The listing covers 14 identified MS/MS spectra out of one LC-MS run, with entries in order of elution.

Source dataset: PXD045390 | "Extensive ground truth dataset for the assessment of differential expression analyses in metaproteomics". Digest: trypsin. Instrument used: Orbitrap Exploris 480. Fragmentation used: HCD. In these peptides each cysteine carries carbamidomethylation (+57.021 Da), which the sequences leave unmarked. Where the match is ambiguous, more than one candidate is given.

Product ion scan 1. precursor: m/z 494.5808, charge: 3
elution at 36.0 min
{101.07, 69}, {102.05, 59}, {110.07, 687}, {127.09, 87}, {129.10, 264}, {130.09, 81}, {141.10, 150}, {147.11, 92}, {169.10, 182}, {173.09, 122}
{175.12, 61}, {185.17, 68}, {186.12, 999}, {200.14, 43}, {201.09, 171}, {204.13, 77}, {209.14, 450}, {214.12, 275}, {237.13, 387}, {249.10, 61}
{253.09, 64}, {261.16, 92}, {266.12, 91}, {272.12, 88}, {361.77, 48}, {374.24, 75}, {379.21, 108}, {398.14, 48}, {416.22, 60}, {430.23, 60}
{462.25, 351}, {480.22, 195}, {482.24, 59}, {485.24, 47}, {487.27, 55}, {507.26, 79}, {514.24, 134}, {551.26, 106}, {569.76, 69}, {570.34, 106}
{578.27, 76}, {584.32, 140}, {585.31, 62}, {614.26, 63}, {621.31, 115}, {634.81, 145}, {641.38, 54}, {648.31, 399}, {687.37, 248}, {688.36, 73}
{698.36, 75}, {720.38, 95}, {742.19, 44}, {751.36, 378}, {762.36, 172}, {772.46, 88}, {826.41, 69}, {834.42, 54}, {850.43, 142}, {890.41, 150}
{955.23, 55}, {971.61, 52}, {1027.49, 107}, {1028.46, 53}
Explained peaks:
175.12 y1+ +R
480.22 y4+ +GM[Oxidation]T
551.26 y5+ +A
648.31 y6+ +P
762.36 y7+ +N
890.41 y8+ +Q
1027.49 y9+ +H
514.24 y9++
578.27 y10++ +Q
634.81 y11++ +I
214.12 b2+ +NV
720.38 b6+
834.42 b7+ +N
416.22 y4-CH4SO+
584.32 y6-CH4SO+
826.41 y8-CH4SO+
569.76 y10-NH3++
186.12 a2+
141.10 internal PA-CO
169.10 internal PA
266.12 internal QH
379.21 internal IQH
101.07 imm. Q
110.07 imm. H
Peptide matches:
#1 NVIQHQNPAGM[Oxidation]TR | 0.99
PTMs: oxidation on M11
Bonds covered: 9 of 12
Looks chimeric with: HVTM[Oxidation]ELGGK, charge 2, m/z 494.25; its peaks: y1+ 147.11, y2+ 204.13, b2+ 237.13, y3+ 261.16, y4+ 374.24, b5+ 614.26, y7+ 751.36, y8+ 850.43

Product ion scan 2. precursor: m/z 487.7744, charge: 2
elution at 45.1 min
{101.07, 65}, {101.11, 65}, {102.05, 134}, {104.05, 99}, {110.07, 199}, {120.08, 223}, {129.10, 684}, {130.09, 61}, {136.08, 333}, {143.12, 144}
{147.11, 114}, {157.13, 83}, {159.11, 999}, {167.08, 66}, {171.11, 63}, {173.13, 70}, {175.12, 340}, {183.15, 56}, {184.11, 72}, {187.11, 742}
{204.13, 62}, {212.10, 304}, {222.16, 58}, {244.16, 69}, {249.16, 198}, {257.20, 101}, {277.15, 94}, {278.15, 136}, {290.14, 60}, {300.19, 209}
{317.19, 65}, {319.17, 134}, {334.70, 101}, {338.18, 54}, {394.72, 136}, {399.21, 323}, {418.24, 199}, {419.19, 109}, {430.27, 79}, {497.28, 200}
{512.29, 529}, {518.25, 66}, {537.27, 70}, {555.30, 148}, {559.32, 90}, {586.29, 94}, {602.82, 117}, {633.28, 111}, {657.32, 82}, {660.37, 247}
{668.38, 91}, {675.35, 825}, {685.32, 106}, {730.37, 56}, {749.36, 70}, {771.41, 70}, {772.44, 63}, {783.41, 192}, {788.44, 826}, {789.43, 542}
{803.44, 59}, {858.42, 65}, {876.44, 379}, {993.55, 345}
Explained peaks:
175.12 y1+ +R
399.21 y3+ +SH
512.29 y4+ +I
675.35 y5+ +Y
338.18 y5++
788.44 y6+ +L
394.72 y6++
187.11 b2+ +SV
300.19 b3+ +L
771.41 y6-NH3+
159.11 a2+
249.16 internal LY-CO
277.15 internal LY
110.07 imm. H
136.08 imm. Y
Peptide matches:
#1 SVLYISHR | 0.99
PTMs: none
Bonds covered: 5 of 7
Looks chimeric with: KKPNPIDIHVGSR, charge 3, m/z 487.61; its peaks: b2+ 257.20, y3+ 319.17, y4+ 418.24, y5+ 555.30, y6+ 668.38, y7+ 783.41, y9+ 993.55

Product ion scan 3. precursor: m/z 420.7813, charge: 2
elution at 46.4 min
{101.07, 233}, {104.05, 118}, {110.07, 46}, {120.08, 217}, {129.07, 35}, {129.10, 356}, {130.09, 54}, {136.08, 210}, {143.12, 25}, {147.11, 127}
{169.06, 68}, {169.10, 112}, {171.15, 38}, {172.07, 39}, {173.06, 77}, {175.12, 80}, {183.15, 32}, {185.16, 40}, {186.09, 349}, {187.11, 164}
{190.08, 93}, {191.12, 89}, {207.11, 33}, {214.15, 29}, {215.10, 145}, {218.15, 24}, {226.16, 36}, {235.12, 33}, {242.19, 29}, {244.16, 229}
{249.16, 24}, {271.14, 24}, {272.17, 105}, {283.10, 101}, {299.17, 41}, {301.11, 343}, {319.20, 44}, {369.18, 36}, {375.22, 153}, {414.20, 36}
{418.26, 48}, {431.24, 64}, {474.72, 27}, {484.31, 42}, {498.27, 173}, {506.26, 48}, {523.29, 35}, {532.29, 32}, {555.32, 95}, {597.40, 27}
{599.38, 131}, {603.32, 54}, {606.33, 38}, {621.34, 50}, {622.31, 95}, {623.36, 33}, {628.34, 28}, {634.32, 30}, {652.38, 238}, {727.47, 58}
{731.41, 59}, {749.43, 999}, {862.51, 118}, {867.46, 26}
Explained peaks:
147.11 y1+ +K
244.16 y2+ +P
599.38 y5+ +ELI
727.47 y6+ +K
242.19 b2+ +LK
484.31 b4+ +EL
597.40 b5+ +I
129.10 y1-H2O+
130.09 y1-NH3+
226.16 y2-H2O+
Peptide matches:
#1 LKELIPK | 0.90
PTMs: none
Bonds covered: 5 of 6
Looks chimeric with: VDGQLPPHVTAK, charge 3, m/z 421.23; its peaks: b2+ 215.10, y2+ 218.15, y3+ 319.20, y4+ 418.26, y5+ 555.32, y6+ 652.38, y7+ 749.43, y8+ 862.51

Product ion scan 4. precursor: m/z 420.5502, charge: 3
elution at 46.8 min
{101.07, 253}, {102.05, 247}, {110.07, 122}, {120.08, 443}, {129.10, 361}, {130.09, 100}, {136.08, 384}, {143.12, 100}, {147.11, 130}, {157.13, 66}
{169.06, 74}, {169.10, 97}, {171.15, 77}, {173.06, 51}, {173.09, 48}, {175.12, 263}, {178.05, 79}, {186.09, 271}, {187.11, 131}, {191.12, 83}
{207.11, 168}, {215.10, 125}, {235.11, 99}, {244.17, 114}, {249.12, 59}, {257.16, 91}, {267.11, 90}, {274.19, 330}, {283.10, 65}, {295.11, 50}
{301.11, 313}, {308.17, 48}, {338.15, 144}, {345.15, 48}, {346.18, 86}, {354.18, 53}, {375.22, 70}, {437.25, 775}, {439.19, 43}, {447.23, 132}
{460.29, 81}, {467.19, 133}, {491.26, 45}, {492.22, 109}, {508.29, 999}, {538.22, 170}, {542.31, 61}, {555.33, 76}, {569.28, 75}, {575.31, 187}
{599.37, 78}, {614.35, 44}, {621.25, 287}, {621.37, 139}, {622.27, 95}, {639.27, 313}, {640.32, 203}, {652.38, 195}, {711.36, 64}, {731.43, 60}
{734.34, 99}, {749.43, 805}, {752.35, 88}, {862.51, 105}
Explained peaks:
175.12 y1+ +R
274.19 y2+ +V
437.25 y3+ +Y
508.29 y4+ +A
621.37 y5+ +L
308.17 y8+++ +EAT
338.15 b3+ +AEH
467.19 b4+ +E
538.22 b5+ +A
639.27 b6+ +T
752.35 b7+ +L
257.16 y2-NH3+
491.26 y4-NH3+
734.34 b7-H2O+
173.09 a2+
439.19 a4+
207.11 internal AY-CO
235.11 internal AY
102.05 imm. E
110.07 imm. H
136.08 imm. Y
Peptide matches:
#1 AEHEATLAYVR | 0.99
PTMs: none
Bonds covered: 8 of 10
Looks chimeric with: VDGQLPPHVTAK, charge 3, m/z 421.23; its peaks: y1+ 147.11, b2+ 215.10, y5+ 555.33, y6+ 652.38, y7+ 749.43, y8+ 862.51

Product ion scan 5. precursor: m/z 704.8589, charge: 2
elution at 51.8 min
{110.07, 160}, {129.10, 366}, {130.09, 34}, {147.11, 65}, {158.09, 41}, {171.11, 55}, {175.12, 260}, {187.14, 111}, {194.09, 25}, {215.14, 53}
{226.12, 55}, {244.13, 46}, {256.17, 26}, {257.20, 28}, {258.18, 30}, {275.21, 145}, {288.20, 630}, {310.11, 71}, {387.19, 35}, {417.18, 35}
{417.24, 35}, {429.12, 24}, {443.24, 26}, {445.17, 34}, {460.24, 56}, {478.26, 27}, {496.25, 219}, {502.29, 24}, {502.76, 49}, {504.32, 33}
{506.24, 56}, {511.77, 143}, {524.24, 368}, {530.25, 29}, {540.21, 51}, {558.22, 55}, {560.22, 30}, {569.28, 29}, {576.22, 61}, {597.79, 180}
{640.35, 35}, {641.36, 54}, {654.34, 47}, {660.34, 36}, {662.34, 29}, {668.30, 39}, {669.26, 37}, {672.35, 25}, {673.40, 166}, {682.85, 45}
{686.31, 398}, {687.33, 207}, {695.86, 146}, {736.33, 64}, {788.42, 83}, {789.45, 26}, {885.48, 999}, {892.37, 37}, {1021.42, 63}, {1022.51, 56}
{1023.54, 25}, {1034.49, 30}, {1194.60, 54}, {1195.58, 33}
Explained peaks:
175.12 y1+ +R
673.40 y7+
788.42 y8+ +D
885.48 y9+ +P
443.24 y9++
511.77 y10++ +H
569.28 y11++ +D
1194.60 y12+ +G
597.79 y12++
654.34 y13++ +L
215.14 b2+ +TL
387.19 b4+ +GD
524.24 b5+ +H
736.33 b7+ +PD
1034.49 b11+
158.09 y1-NH3+
502.76 y10-H2O++
506.24 b5-H2O+
187.14 a2+
496.25 a5+
695.86 precursor-H2O++
171.11 internal LG
310.11 internal GDH
110.07 imm. H
Peptide matches:
#1 TLGDHPDGGAITVR | 0.99
PTMs: none
Bonds covered: 9 of 13

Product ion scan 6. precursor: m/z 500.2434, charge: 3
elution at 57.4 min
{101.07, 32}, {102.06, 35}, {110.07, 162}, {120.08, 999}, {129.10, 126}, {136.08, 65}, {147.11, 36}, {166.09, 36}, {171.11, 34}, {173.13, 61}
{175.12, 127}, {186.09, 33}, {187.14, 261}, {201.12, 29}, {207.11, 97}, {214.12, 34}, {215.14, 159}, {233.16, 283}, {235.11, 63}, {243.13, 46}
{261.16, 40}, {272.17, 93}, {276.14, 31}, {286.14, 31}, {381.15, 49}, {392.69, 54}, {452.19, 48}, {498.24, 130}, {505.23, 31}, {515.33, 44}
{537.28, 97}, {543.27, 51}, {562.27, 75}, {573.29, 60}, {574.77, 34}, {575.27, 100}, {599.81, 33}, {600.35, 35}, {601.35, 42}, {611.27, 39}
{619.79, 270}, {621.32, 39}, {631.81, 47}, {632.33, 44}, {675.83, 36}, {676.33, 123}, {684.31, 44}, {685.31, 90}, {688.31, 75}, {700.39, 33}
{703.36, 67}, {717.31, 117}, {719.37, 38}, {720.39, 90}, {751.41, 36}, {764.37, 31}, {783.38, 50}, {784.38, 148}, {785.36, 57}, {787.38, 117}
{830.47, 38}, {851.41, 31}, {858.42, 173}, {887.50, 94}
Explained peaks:
175.12 y1+ +R
573.29 y4+ +NHF
688.31 y5+ +D
787.38 y6+ +V
858.42 y7+ +A
498.24 y8++ +H
562.27 y10++ +GA
619.79 y11++ +D
676.33 y12++ +L
261.16 b2+ +FL
611.27 y11-NH3++
233.16 a2+
171.11 internal AV
381.15 internal DGAH
110.07 imm. H
120.08 imm. F
Peptide matches:
#1 FLDGAHAVDNHFR | 0.99
PTMs: none
Bonds covered: 9 of 12

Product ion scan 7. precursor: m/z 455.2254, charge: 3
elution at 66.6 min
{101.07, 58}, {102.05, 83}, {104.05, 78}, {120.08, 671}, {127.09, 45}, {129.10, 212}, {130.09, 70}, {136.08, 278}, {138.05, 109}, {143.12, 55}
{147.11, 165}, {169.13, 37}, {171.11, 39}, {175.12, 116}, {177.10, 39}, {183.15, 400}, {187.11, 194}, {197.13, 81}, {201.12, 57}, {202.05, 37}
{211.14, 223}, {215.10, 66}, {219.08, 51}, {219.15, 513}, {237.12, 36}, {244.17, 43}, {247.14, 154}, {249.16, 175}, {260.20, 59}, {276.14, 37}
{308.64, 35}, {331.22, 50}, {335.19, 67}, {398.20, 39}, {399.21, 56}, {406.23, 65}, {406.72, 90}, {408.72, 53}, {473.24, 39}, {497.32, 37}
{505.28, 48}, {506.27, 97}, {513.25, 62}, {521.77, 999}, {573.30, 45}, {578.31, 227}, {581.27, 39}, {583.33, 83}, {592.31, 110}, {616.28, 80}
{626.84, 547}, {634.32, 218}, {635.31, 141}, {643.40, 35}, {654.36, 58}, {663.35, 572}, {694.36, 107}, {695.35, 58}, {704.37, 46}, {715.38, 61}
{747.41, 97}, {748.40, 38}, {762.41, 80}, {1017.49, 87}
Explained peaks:
147.11 y1+ +K
260.20 y2+ +I
506.27 y4+ +DM
635.31 y5+ +E
748.40 y6+ +I
1017.49 y9+ +PGD
573.30 y10++ +K
219.08 b2+ +AM[Oxidation]
616.28 b6+
308.64 b6++
129.10 y1-H2O+
130.09 y1-NH3+
102.05 imm. E
104.05 imm. M
Peptide matches:
#1 AM[Oxidation]KPGDIEDMIK | 0.90
PTMs: oxidation on M2
Bonds covered: 7 of 11

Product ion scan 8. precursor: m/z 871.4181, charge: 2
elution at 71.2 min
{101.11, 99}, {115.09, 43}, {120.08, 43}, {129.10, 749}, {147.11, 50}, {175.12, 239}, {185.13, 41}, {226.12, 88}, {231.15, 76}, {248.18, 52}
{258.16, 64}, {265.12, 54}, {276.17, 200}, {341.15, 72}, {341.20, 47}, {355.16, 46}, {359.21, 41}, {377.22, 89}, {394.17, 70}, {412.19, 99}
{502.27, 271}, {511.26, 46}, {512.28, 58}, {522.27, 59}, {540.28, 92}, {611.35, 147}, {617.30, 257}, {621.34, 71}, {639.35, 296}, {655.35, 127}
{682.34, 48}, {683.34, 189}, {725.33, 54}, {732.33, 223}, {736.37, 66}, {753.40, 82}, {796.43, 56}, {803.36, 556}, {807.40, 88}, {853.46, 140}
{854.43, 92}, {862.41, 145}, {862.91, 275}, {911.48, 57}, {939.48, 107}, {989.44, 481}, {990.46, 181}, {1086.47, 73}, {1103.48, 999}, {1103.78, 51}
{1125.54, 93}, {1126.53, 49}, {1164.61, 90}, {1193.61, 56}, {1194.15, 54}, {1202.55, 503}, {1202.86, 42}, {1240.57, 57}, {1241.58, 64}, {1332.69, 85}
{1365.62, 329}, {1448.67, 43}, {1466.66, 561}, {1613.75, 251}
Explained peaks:
175.12 y1+ +R
502.27 y4+ +NNV
617.30 y5+ +D
732.33 y6+ +D
803.36 y7+ +A
989.44 y8+ +W
1103.48 y9+ +N
1202.55 y10+ +V
1365.62 y11+ +Y
1466.66 y12+ +T
1613.75 y13+ +F
276.17 b2+ +KF
377.22 b3+ +T
540.28 b4+ +Y
639.35 b5+ +V
753.40 b6+ +N
939.48 b7+ +W
1125.54 b9+ +AD
1240.57 b10+ +D
1086.47 y9-NH3+
1448.67 y12-H2O+
725.33 y12-NH3++
258.16 b2-H2O+
359.21 b3-H2O+
522.27 b4-H2O+
621.34 b5-H2O+
736.37 b6-NH3+
101.11 a1+
248.18 a2+
512.28 a4+
611.35 a5+
911.48 a7+
862.41 precursor-H2O++
862.91 precursor-NH3++
265.12 internal TY
394.17 internal FTY-H2O
412.19 internal FTY
120.08 imm. F
Peptide matches:
#1 KFTYVNWADDNNVR | 0.99
PTMs: none
Bonds covered: 11 of 13

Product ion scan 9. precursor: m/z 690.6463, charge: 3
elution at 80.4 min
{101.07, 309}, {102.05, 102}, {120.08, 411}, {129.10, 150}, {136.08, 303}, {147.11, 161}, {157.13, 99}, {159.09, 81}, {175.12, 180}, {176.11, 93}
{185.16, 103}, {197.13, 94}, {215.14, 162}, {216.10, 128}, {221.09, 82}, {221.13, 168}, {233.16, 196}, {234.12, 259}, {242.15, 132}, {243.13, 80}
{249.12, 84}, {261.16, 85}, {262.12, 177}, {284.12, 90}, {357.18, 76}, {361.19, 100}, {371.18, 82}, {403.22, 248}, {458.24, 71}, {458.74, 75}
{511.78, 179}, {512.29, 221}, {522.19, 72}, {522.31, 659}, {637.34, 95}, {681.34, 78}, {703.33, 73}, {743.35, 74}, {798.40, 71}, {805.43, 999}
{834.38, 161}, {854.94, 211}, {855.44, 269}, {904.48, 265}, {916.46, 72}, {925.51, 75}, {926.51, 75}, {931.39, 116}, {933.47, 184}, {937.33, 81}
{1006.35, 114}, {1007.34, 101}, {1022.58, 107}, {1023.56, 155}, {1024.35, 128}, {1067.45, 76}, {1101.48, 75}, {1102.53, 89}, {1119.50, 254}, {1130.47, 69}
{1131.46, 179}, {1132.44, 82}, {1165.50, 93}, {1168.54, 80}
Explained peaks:
175.12 y1+ +R
522.31 y4+ +PHL
637.34 y5+ +D
805.43 y7+ +PA
403.22 y7++
221.09 b2+ +YG
522.19 b5+ +EGD
937.33 b8+ +WND
1024.35 b9+ +S
916.46 y8-NH3+
458.24 y8-H2O++
458.74 y8-NH3++
1006.35 b9-H2O+
1007.34 b9-NH3+
284.12 internal PAD
101.07 imm. Q
102.05 imm. E
136.08 imm. Y
159.09 imm. W
Peptide matches:
#1 YGEGDWNDSLQPADPHLR | 0.99
PTMs: none
Bonds covered: 8 of 17

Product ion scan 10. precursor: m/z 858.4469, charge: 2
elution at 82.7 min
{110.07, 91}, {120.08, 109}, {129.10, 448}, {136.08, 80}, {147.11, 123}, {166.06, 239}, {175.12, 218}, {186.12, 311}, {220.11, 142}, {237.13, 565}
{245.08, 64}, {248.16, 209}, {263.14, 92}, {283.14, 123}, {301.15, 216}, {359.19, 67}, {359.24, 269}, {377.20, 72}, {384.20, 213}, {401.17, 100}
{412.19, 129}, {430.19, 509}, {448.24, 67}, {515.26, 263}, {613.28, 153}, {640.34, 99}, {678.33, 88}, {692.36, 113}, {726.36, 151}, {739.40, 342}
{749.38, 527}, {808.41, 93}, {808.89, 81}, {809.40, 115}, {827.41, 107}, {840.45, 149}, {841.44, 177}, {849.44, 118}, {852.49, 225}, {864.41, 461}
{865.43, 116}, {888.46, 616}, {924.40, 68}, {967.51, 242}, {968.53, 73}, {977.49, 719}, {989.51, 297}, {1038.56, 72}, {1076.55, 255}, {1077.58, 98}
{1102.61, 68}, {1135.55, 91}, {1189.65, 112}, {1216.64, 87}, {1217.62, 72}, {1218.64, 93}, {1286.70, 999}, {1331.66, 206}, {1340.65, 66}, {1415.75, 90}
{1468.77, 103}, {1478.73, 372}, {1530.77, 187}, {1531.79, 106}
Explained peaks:
147.11 y1+ +K
248.16 y2+ +T
377.20 y3+ +E
448.24 y4+ +A
692.36 y6+ +PF
749.38 y7+ +G
864.41 y8+ +D
977.49 y9+ +I
1076.55 y10+ +V
1189.65 y11+ +L
1286.70 y12+ +P
1415.75 y13+ +E
1530.77 y14+ +D
186.12 b2+ +GK
301.15 b3+ +D
430.19 b4+ +E
640.34 b6+ +PL
739.40 b7+ +V
852.49 b8+ +I
967.51 b9+ +D
129.10 y1-H2O+
359.19 y3-H2O+
283.14 b3-H2O+
412.19 b4-H2O+
726.36 b14-NH3++
849.44 precursor-H2O++
245.08 internal DE
120.08 imm. F
Peptide matches:
#1 GKDEPLVIDGPFAETK | 0.99
PTMs: none
Bonds covered: 13 of 15
Looks chimeric with: VHFDNLTPLYPNER, charge 2, m/z 857.93; its peaks: y1+ 175.12, b2+ 237.13, b3+ 384.20, y4+ 515.26, b5+ 613.28, b7+ 827.41, y7+ 888.46, y8+ 989.51, y11+ 1331.66, y12+ 1478.73

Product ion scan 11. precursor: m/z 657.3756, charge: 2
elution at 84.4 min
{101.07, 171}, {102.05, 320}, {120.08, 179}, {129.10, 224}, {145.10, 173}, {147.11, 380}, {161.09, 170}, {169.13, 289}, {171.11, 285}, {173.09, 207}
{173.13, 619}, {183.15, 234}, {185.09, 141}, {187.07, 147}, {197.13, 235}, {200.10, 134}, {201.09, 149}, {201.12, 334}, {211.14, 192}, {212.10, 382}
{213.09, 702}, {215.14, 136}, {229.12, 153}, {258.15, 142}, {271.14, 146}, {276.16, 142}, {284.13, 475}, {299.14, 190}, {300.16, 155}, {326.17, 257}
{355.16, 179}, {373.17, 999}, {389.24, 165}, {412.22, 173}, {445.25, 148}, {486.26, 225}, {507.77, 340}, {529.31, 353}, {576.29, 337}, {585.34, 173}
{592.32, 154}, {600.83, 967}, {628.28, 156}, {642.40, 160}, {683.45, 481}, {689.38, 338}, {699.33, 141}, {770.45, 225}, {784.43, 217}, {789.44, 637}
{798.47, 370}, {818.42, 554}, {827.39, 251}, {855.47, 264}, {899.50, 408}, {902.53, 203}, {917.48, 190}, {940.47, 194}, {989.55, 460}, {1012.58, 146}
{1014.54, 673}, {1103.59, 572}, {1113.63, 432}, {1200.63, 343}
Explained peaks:
147.11 y1+ +K
276.16 y2+ +E
389.24 y3+ +L
789.44 y7+
902.53 y8+ +I
989.55 y9+ +S
1103.59 y10+ +N
600.83 y11++ +P
211.14 b2+ +IP
412.22 b4+ +NS
129.10 y1-H2O+
258.15 y2-H2O+
592.32 y11-NH3++
183.15 a2+
299.14 internal PNS
300.16 internal EAV
102.05 imm. E
Peptide matches:
#1 IPNSITEAVLEK | 0.90
PTMs: none
Bonds covered: 8 of 11
Looks chimeric with: TVTIEQIGSPIR, charge 2, m/z 657.37; its peaks: b2+ 201.12, y5+ 529.31, y7+ 770.45, y8+ 899.50, y9+ 1012.58, y10+ 1113.63

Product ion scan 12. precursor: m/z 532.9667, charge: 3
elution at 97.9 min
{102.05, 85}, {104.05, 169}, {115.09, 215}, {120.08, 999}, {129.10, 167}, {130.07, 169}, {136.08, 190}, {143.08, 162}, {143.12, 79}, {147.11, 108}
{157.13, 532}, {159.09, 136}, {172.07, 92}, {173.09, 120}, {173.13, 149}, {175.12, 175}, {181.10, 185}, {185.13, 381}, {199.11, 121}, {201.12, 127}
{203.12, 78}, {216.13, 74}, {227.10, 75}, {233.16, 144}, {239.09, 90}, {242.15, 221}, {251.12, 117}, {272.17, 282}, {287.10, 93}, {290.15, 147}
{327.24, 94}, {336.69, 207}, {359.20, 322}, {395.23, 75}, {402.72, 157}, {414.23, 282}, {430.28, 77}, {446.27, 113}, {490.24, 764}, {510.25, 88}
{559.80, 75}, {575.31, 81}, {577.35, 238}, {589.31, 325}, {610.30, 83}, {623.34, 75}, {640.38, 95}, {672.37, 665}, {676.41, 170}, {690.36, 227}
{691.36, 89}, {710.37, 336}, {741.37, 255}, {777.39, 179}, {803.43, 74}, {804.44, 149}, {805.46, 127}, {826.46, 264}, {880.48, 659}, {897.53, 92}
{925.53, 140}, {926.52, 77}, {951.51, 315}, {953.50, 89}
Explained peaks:
175.12 y1+ +R
446.27 y4+ +ISA
575.31 y5+ +E
672.37 y6+ +P
336.69 y6++
640.38 b6+
826.46 b7+ +W
925.53 b8+ +V
897.53 a8+
102.05 imm. E
159.09 imm. W
Peptide matches:
#1 ARELLGWVPEISAR | 0.90
PTMs: none
Bonds covered: 6 of 13
Organism: Rhizobium johnstonii
Looks chimeric with: LAGLSLDFTK, charge 2, m/z 532.80; its peaks: y1+ 147.11, b2+ 185.13, b3+ 242.15, y3+ 395.23, y4+ 510.25, y5+ 623.34, y6+ 710.37, y8+ 880.48, y9+ 951.51

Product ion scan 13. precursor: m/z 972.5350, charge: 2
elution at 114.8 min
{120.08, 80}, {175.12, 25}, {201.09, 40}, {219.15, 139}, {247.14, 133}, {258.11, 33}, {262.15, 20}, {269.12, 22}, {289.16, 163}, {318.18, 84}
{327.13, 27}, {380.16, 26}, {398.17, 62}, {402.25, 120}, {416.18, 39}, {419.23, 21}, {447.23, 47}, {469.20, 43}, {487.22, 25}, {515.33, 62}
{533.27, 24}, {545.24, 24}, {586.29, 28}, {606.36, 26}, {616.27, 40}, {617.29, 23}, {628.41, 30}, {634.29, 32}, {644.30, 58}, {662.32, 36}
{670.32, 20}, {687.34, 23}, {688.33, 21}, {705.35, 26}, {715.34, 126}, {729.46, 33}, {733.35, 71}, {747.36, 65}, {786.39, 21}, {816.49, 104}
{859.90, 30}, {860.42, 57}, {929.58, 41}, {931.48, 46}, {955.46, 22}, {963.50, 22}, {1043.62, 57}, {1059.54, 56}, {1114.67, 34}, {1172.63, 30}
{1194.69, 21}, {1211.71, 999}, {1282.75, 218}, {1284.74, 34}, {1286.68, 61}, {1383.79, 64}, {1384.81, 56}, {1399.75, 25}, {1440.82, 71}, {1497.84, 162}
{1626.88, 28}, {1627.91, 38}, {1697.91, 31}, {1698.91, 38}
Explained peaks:
175.12 y1+ +R
289.16 y3+ +GG
402.25 y4+ +I
515.33 y5+ +I
628.41 y6+ +L
729.46 y7+ +T
816.49 y8+ +S
929.58 y9+ +L
1043.62 y10+ +N
1211.71 y12+ +PA
606.36 y12++
1282.75 y13+ +A
1383.79 y14+ +T
1440.82 y15+ +G
1497.84 y16+ +G
1626.88 y17+ +E
1697.91 y18+ +A
247.14 b2+ +FV
318.18 b3+ +A
447.23 b4+ +E
662.32 b7+ +GGT
733.35 b8+ +A
1194.69 y12-NH3+
644.30 b7-H2O+
715.34 b8-H2O+
219.15 a2+
419.23 a4+
705.35 a8+
201.09 internal AE
258.11 internal AEG
120.08 imm. F
1698.91 y18+ isotope
Peptide matches:
#1 FVAEGGTAPANLSTLIIGGR | 0.99
PTMs: none
Bonds covered: 16 of 19
Looks chimeric with: MGATDALNLQAIGLEADSR, charge 2, m/z 973.48; its peaks: y2+ 262.15, y7+ 747.36, y10+ 1059.54, y11+ 1172.63, y12+ 1286.68, y13+ 1399.75

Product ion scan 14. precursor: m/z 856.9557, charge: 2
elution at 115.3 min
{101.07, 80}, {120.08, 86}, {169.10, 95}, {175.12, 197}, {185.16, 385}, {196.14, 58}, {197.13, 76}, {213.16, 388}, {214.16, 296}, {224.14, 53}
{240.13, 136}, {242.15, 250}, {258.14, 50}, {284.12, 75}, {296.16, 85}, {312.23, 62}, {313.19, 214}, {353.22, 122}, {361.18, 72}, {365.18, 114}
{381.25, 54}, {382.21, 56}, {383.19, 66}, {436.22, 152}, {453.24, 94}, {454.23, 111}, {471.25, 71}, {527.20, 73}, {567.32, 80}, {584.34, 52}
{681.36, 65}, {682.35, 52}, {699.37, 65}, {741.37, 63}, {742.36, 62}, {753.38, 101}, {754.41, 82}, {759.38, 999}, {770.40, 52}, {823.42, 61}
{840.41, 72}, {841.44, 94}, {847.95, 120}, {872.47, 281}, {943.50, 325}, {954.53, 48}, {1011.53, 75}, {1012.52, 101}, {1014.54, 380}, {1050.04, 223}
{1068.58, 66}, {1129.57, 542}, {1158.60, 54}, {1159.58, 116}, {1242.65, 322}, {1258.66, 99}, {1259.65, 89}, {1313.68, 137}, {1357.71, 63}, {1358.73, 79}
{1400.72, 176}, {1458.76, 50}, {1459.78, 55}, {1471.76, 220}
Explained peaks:
175.12 y1+ +R
361.18 y3+ +AD
759.38 y7+
872.47 y8+ +L
943.50 y9+ +A
1014.54 y10+ +A
1129.57 y11+ +D
1242.65 y12+ +L
1313.68 y13+ +A
1400.72 y14+ +S
1471.76 y15+ +A
242.15 b2+ +QL
313.19 b3+ +A
471.25 b5+ +SA
584.34 b6+ +L
699.37 b7+ +D
770.40 b8+ +A
841.44 b9+ +A
954.53 b10+ +L
741.37 y7-H2O+
742.36 y7-NH3+
224.14 b2-H2O+
296.16 b3-NH3+
382.21 b4-H2O+
383.19 b4-NH3+
453.24 b5-H2O+
454.23 b5-NH3+
681.36 b7-H2O+
682.35 b7-NH3+
753.38 b8-NH3+
101.07 a1+
214.16 a2+
847.95 precursor-H2O++
353.22 internal AALP
Peptide matches:
#1 QLASALDAALPGMIADR | 0.99
PTMs: none
Bonds covered: 11 of 16